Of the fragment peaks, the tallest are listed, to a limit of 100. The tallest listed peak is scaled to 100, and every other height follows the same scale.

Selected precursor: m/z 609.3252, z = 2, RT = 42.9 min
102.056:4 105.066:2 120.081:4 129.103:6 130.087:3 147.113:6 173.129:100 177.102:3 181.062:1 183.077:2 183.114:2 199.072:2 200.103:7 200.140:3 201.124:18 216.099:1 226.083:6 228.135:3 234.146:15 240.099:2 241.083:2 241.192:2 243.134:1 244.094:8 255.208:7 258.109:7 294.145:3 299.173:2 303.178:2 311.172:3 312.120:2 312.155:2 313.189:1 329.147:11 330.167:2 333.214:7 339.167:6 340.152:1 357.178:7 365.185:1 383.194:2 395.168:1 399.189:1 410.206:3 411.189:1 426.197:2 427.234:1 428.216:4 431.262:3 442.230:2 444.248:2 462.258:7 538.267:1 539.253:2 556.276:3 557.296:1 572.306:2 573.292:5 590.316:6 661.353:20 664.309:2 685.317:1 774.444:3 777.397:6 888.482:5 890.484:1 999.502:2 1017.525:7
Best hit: SIENLAQEVSK (firm)
Modified residues: none
Monoisotopic mass: 1216.6299 Da
Precursor mass error: +4.9 ppm
Share of listed intensity explained: 81%
Cleavages seen: 9 of 10
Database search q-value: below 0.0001
Protein: Methyl-accepting chemotaxis protein (HMPREF9195_00082, A0AA87NUZ2)
Stretches of unproven order: S1-I2
Peak labels:
173.13 a2
661.35 y6
201.12 b2
234.15 y2
329.15 int AQE
244.09 int EN
333.21 y3
357.18 int IEN
1017.53 y9
258.11 int QE
462.26 y4
200.10 int AQ
590.32 y5
339.17 int IEN-H2O
147.11 y1
226.08 int EN-H2O
129.10 y1-H2O
573.29 y5-NH3
888.48 y8
428.22 int ENLA
102.06 Imm-E
228.14 int NL
774.44 y7
130.09 y1-NH3
200.14 int NL-CO
572.31 y5-H2O
299.17 int NLA
240.10 int QE-H2O
444.25 y4-H2O
442.23 int LAQE
330.17 b3
183.11 b2-H2O
426.20 b4-H2O
312.16 b3-H2O
216.10 int EN-CO
557.30 b5
243.13 int IE
313.19 int LAQ
427.23 int NLAQ

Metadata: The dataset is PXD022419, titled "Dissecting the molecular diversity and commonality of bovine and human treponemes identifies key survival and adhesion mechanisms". Recorded for this sample: material: cell pellet. The digesting enzyme was trypsin. Tandem mass spectra were obtained on Q Exactive.